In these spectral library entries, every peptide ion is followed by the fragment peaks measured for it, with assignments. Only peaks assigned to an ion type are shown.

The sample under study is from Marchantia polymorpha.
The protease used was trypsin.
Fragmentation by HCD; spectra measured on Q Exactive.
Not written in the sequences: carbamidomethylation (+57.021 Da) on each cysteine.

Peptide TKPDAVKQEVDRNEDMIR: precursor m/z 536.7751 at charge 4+
m/z: 175.120 | I: 10 | assignment: y1
m/z: 212.140 | I: 10 | assignment: b2-H2O
m/z: 230.150 | I: 16 | assignment: b2
m/z: 284.124 | I: 19 | assignment: internal-PDA
m/z: 383.196 | I: 6 | assignment: internal-PDAV
m/z: 419.243 | I: 8 | assignment: y3
m/z: 467.232 | I: 6 | assignment: y7++
m/z: 479.492 | I: 5 | assignment: y16++++
m/z: 511.592 | I: 4 | assignment: y12+++
m/z: 511.924 | I: 4 | assignment: y12+++ 13C
m/z: 568.291 | I: 9 | assignment: y14+++
m/z: 574.286 | I: 7 | assignment: y9++
m/z: 606.634 | I: 8 | assignment: y15+++
m/z: 638.803 | I: 10 | assignment: y10++
m/z: 638.985 | I: 100 | assignment: y16+++
m/z: 694.318 | I: 7 | assignment: y11-NH3++
m/z: 702.832 | I: 20 | assignment: y11++
m/z: 766.881 | I: 22 | assignment: y12++
m/z: 816.415 | I: 6 | assignment: y13++
m/z: 851.937 | I: 14 | assignment: y14++
m/z: 909.444 | I: 16 | assignment: y15++
Posterior probability: 99%

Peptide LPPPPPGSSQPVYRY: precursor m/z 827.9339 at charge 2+
m/z: 136.076 | I: 8 | assignment: imm(Y)
m/z: 167.119 | I: 8 | assignment: internal-PP-CO
m/z: 183.150 | I: 50 | assignment: a2
m/z: 195.113 | I: 25 | assignment: internal-PP
m/z: 211.144 | I: 39 | assignment: b2
m/z: 308.198 | I: 14 | assignment: b3
m/z: 377.258 | I: 4 | assignment: a4
m/z: 405.250 | I: 3 | assignment: b4
m/z: 577.291 | I: 10 | assignment: y10++
m/z: 625.814 | I: 72 | assignment: y11++
m/z: 674.340 | I: 58 | assignment: y12++
m/z: 697.370 | I: 5 | assignment: y5
m/z: 722.866 | I: 93 | assignment: y13++
m/z: 723.367 | I: 100 | assignment: y13++ 13C
m/z: 771.393 | I: 38 | assignment: y14++
m/z: 1153.568 | I: 14 | assignment: y10
m/z: 1250.621 | I: 22 | assignment: y11
m/z: 1347.677 | I: 18 | assignment: y12
m/z: 1348.675 | I: 19 | assignment: y12 13C
m/z: 1444.725 | I: 32 | assignment: y13
m/z: 1445.726 | I: 33 | assignment: y13 13C
Posterior probability: 99%

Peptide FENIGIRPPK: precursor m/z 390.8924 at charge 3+
m/z: 102.055 | I: 5 | assignment: imm(E)
m/z: 120.081 | I: 100 | assignment: imm(F)
m/z: 249.124 | I: 18 | assignment: a2
m/z: 277.119 | I: 6 | assignment: b2
m/z: 327.214 | I: 6 | assignment: internal-GIR
m/z: 334.216 | I: 3 | assignment: y6++
m/z: 341.218 | I: 6 | assignment: y3
m/z: 447.781 | I: 3 | assignment: y8++
m/z: 497.320 | I: 6 | assignment: y4
m/z: 503.297 | I: 4 | assignment: y9-H2O++
m/z: 503.795 | I: 4 | assignment: y9-H2O++ 13C
m/z: 512.302 | I: 3 | assignment: y9++
m/z: 610.405 | I: 4 | assignment: y5
m/z: 650.405 | I: 2 | assignment: y6-NH3
m/z: 667.426 | I: 28 | assignment: y6
m/z: 780.511 | I: 3 | assignment: y7
Posterior probability: 99%

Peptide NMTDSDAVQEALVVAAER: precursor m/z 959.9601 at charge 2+
m/z: 104.053 | I: 17 | assignment: imm(M)
m/z: 171.113 | I: 12 | assignment: internal-AV
m/z: 175.119 | I: 50 | assignment: y1
m/z: 217.082 | I: 14 | assignment: internal-TD
m/z: 218.096 | I: 53 | assignment: a2
m/z: 228.135 | I: 16 | assignment: internal-VQ
m/z: 246.090 | I: 55 | assignment: b2
m/z: 299.172 | I: 15 | assignment: internal-AVQ
m/z: 347.139 | I: 20 | assignment: b3
m/z: 375.200 | I: 35 | assignment: y3
m/z: 446.234 | I: 63 | assignment: y4
m/z: 462.170 | I: 12 | assignment: b4
m/z: 545.305 | I: 75 | assignment: y5
m/z: 644.374 | I: 35 | assignment: y6
m/z: 717.255 | I: 15 | assignment: b7-H2O
m/z: 735.257 | I: 16 | assignment: b7
m/z: 757.460 | I: 35 | assignment: y7
m/z: 828.505 | I: 45 | assignment: y8
m/z: 957.544 | I: 41 | assignment: y9
m/z: 1085.598 | I: 100 | assignment: y10
m/z: 1184.673 | I: 44 | assignment: y11
m/z: 1255.683 | I: 18 | assignment: y12
m/z: 1673.823 | I: 13 | assignment: y16
Posterior probability: 99%

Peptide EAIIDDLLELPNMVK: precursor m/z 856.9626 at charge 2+
m/z: 102.056 | I: 8 | assignment: a1
m/z: 104.054 | I: 16 | assignment: imm(M)
m/z: 147.113 | I: 12 | assignment: y1
m/z: 157.134 | I: 16 | assignment: internal-AI-CO
m/z: 173.093 | I: 25 | assignment: a2
m/z: 183.077 | I: 12 | assignment: b2-H2O
m/z: 185.129 | I: 10 | assignment: internal-AI
m/z: 199.181 | I: 13 | assignment: internal-II-CO
m/z: 201.088 | I: 100 | assignment: b2
m/z: 212.104 | I: 11 | assignment: internal-PN
m/z: 227.177 | I: 12 | assignment: internal-II
m/z: 229.120 | I: 10 | assignment: internal-ID
m/z: 246.183 | I: 10 | assignment: y2
m/z: 296.160 | I: 22 | assignment: b3-H2O
m/z: 314.172 | I: 65 | assignment: b3
m/z: 342.204 | I: 11 | assignment: internal-IID
m/z: 343.144 | I: 19 | assignment: internal-PNM
m/z: 344.146 | I: 33 | assignment: internal-IDD
m/z: 409.247 | I: 11 | assignment: b4-H2O
m/z: 427.256 | I: 11 | assignment: b4
m/z: 442.216 | I: 10 | assignment: internal-PNMV
m/z: 457.231 | I: 19 | assignment: internal-IIDD
m/z: 588.320 | I: 98 | assignment: y5
m/z: 639.296 | I: 16 | assignment: b6-H2O
m/z: 657.312 | I: 17 | assignment: b6
m/z: 701.406 | I: 35 | assignment: y6
m/z: 752.381 | I: 8 | assignment: b7-H2O
m/z: 770.397 | I: 13 | assignment: b7
m/z: 812.439 | I: 11 | assignment: y7-H2O
m/z: 830.448 | I: 43 | assignment: y7
m/z: 943.532 | I: 43 | assignment: y8
m/z: 1056.625 | I: 12 | assignment: y9
m/z: 1171.643 | I: 14 | assignment: y10
m/z: 1286.672 | I: 34 | assignment: y11
m/z: 1399.757 | I: 21 | assignment: y12
Posterior probability: 99%

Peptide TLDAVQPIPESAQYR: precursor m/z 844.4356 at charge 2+
m/z: 101.072 | I: 17 | assignment: imm(Q)
m/z: 136.076 | I: 10 | assignment: imm(Y)
m/z: 175.119 | I: 21 | assignment: y1
m/z: 187.145 | I: 22 | assignment: a2
m/z: 215.140 | I: 34 | assignment: b2
m/z: 286.140 | I: 16 | assignment: internal-DAV
m/z: 330.167 | I: 30 | assignment: b3
m/z: 383.193 | I: 11 | assignment: b4-H2O
m/z: 401.204 | I: 37 | assignment: b4
m/z: 482.263 | I: 12 | assignment: b5-H2O
m/z: 500.271 | I: 22 | assignment: b5
m/z: 850.406 | I: 56 | assignment: y7
m/z: 1060.546 | I: 100 | assignment: y9
m/z: 1171.572 | I: 11 | assignment: y10-NH3
m/z: 1188.591 | I: 31 | assignment: y10
Posterior probability: 99%